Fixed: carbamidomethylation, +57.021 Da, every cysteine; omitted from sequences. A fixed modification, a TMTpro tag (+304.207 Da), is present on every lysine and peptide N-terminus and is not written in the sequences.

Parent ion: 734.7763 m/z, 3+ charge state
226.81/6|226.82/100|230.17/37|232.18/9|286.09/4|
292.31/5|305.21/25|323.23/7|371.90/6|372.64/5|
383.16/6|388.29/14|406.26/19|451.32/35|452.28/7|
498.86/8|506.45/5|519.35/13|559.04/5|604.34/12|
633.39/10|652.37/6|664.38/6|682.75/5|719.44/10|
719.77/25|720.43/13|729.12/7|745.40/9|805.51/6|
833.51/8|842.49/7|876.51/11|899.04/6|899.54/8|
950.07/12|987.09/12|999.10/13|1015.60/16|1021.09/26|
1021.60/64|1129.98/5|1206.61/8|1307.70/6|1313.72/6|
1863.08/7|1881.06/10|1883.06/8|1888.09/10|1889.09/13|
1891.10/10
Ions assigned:
451.32,y1
498.86,y3++
842.49,y9++
899.04,y10++
406.26,b1
519.35,b2
633.39,b3
720.43,b4
833.51,b5
1206.61,b8
876.51,b10++
805.51,a5
305.21,whole tag
899.54,y10++ M+1
Hits:
#1 TLNSLS(+27.99)EELKK [85%]
Modifications: formylation on S6 | Formula: C79[13C]21H171N17[15N]6O30 | Monoisotopic mass: 2201.3089 Da | Precursor mass error: -0.8 ppm | Intensity explained: 26% | Bond coverage: 7 of 10 | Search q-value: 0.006 | From protein: Ribosome-recycling factor (frr, P61302) | Residues: 17-27 | Organism: Bdellovibrio bacteriovorus | Neutral mass: 2201.307 Da | Order not shown by the fragments: S6-E8, L9-K10

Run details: The enzyme used for digestion was trypsin. Measurements were performed with Orbitrap Fusion Lumos as the instrument.